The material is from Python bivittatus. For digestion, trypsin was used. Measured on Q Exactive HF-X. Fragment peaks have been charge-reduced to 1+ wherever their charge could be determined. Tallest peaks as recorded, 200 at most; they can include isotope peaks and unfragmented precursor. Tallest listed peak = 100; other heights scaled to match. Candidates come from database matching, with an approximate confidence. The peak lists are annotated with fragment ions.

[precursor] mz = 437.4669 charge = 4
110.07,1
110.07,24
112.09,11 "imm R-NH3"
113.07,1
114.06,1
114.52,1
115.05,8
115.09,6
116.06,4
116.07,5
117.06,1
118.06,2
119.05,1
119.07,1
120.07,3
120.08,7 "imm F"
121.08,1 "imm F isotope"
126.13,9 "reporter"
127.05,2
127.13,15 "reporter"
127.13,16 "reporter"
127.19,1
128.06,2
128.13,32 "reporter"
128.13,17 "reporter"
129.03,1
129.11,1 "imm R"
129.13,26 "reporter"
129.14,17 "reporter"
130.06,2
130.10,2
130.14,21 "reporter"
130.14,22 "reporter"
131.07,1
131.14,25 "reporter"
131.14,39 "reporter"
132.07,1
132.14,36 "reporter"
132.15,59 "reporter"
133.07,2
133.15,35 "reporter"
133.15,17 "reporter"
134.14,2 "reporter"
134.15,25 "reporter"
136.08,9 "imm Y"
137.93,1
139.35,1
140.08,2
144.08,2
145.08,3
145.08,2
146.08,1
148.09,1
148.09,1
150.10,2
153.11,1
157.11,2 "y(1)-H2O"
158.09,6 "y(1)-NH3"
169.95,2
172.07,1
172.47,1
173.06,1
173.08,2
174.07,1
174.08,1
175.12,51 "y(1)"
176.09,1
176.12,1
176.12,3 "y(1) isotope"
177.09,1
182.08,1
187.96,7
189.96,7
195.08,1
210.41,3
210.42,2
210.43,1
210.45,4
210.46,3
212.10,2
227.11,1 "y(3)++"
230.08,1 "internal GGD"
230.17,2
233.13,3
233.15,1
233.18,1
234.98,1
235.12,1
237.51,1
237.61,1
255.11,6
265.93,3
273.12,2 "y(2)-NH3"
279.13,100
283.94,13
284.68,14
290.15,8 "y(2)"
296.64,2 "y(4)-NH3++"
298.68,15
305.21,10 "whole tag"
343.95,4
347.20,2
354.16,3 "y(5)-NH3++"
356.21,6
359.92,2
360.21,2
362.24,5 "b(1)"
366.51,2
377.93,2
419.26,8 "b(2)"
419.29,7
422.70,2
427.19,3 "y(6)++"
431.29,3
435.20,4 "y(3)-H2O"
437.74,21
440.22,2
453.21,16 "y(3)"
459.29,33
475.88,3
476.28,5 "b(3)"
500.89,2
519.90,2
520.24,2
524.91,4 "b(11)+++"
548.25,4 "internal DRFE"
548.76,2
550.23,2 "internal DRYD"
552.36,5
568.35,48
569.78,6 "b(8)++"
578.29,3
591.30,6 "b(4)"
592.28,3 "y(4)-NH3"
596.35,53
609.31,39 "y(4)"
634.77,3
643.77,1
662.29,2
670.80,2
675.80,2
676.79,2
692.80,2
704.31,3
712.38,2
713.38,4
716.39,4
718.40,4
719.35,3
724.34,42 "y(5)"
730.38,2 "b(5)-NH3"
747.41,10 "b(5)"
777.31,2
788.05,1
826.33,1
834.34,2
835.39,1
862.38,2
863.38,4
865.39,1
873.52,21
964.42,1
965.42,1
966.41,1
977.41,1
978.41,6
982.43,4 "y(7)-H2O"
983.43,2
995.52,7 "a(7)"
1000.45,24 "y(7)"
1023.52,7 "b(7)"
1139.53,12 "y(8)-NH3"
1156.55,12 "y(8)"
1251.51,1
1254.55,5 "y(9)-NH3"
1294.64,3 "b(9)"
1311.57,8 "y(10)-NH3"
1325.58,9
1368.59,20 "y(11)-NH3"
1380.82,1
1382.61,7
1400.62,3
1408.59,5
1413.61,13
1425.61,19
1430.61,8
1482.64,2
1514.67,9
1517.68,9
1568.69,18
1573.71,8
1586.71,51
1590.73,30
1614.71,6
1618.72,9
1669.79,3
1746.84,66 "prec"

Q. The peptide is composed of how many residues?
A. 12 residues in total.

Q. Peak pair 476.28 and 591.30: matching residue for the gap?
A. The observed gap, 115.02, agrees with the residue mass of aspartate (D), 115.03.

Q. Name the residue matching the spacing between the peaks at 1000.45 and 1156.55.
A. It works out to 156.10, which fits arginine (R) (residue mass 156.10).

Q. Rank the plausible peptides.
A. (+304.21)-GGGDRFEDRYDR (firm, 99%)